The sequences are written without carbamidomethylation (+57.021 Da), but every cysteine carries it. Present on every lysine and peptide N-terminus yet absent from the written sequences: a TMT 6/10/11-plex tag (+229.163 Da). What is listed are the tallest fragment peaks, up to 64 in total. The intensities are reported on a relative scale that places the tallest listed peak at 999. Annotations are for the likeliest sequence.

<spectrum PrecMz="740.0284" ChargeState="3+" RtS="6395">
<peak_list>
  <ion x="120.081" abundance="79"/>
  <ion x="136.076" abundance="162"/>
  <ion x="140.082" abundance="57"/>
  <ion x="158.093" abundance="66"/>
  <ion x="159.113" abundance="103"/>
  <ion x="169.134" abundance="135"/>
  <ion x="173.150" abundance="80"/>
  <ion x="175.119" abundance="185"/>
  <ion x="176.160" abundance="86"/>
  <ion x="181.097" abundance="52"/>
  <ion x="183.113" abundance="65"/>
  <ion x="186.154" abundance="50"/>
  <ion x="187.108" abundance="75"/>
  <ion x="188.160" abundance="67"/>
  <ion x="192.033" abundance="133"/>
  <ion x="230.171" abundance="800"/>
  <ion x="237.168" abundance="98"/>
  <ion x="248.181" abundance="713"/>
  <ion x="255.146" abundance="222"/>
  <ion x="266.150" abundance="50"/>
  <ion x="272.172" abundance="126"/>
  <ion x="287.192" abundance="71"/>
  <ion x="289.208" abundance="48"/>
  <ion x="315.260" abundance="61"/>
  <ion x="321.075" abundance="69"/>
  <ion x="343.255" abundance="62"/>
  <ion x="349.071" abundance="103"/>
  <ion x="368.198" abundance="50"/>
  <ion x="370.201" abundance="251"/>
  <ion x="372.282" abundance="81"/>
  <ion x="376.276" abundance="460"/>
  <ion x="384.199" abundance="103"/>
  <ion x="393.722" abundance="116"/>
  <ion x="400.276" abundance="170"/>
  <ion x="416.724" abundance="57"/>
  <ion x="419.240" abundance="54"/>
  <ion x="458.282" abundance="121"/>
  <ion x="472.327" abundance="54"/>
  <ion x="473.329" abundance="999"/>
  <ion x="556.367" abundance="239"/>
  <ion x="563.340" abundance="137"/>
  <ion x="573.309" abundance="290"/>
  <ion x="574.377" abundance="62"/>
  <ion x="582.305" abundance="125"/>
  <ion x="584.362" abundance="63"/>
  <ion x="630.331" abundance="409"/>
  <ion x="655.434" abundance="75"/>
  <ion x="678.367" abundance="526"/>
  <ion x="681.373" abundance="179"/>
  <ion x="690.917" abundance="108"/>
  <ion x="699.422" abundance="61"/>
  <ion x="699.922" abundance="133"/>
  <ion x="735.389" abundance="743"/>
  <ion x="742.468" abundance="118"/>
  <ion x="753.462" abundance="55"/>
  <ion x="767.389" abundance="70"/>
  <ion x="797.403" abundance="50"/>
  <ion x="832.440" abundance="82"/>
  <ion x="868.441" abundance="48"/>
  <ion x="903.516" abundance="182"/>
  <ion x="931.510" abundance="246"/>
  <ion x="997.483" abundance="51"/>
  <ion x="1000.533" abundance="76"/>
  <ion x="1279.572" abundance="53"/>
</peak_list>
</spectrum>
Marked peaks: y1 +R (175.119) | b1 +L (343.255) | b4 +AAA (556.367) | b5 +V (655.434) | b6 +S (742.468) | y1-NH3 (158.093) | a1 (315.260) | immonium F (120.081) | immonium Y (136.076) | whole tag (230.171)
ID: LAAAVSNFGY[+79.9663]DLY[+79.9663]RLR (70%); LAAAVS[+79.9663]NFGYDLY[+79.9663]RLR (10%); LAAAVS[+79.9663]NFGY[+79.9663]DLYRLR (5%)
From protein: Pigment epithelium-derived factor (Serpinf1, P97298); Protein positions: 53-68; Species: Mus musculus; Measured neutral mass: 2217.063 Da

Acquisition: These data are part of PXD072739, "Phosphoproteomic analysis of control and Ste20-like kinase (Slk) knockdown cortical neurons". Species: Mus musculus. Conditions of this sample: material: cultured cortical neurons; time: 14-15 days in vitro; medium: Basal Medium Eagle with B-27, FBS, glucose, L-glutamine; extract: phosphopeptide enrichment; mixed conditions: control vector (channels 126-128C) and Slk knockdown shRNA (channels 129N-131). Enzyme used for proteolysis: trypsin. Instrument: Q Exactive; fragmentation: HCD.